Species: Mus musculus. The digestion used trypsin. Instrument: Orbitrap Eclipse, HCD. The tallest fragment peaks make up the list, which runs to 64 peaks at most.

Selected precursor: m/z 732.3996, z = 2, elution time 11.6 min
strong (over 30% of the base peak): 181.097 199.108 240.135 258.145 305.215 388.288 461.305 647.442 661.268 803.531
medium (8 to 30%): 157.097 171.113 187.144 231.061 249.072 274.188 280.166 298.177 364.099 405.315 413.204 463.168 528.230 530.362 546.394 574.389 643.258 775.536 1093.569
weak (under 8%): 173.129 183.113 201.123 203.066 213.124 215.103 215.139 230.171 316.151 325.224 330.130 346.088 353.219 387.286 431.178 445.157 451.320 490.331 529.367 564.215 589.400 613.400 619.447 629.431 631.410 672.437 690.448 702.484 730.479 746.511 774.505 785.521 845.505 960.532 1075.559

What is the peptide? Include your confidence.
1. GVTIK[+304.2071]PTVDDD (high, 99%)

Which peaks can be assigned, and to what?
mz,ion
157.097,b2
231.061,y2-18
240.135,b3-18
249.072,y2
258.145,b3
280.166,internal-PTV-18
298.177,internal-PTV
305.215,whole tag
316.151,internal-TVD
330.130,internal-VDD
346.088,y3-18
353.219,b4-18
364.099,y3
413.204,internal-PTVD
431.178,internal-TVDD
445.157,y4-18
463.168,y4
528.230,internal-PTVDD
564.215,y5
613.400,internal-K[+304.2071]PT-18
629.431,internal-TIK[+304.2071]-18
631.410,internal-K[+304.2071]PT
643.258,y6-18
647.442,internal-TIK[+304.2071]
661.268,y6
730.479,internal-K[+304.2071]PTV
746.511,internal-VTIK[+304.2071]
775.536,a5
785.521,b5-18
803.531,b5
1075.559,y7-18
1093.569,y7